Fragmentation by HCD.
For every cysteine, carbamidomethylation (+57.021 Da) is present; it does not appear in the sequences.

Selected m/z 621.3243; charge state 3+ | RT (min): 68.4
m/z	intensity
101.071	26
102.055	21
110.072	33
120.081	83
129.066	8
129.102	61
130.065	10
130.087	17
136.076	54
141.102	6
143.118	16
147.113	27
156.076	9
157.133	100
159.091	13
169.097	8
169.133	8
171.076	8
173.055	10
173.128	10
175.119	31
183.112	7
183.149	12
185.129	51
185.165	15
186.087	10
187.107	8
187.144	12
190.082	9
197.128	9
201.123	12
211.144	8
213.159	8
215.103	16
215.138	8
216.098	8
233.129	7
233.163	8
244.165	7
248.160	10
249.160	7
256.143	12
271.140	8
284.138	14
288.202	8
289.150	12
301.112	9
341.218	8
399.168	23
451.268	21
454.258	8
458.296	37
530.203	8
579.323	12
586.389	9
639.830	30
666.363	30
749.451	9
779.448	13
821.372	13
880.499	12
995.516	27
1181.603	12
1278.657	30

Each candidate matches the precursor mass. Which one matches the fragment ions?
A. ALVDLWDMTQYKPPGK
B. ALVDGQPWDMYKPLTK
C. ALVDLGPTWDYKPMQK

The peptide is ALVDGQPWDMYKPLTK (B). How many b and y ions does each candidate match? 2 for A, 11 for B and 2 for C.

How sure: firm
What each peak is: a2 (157.133), y1-H2O (129.102), immonium Y (136.076), b2 (185.129), y4 (458.296), y10^2 (639.830), y10 (1278.657), y8 (995.516), y1 (147.113), immonium Q (101.071), PWD internal (399.168), y1-NH3 (130.087), immonium W (159.091), y9 (1181.603), y7 (880.499), y2 (248.160), y6 (749.451), DGQ internal (301.112), y5 (586.389), PWDM internal (530.203)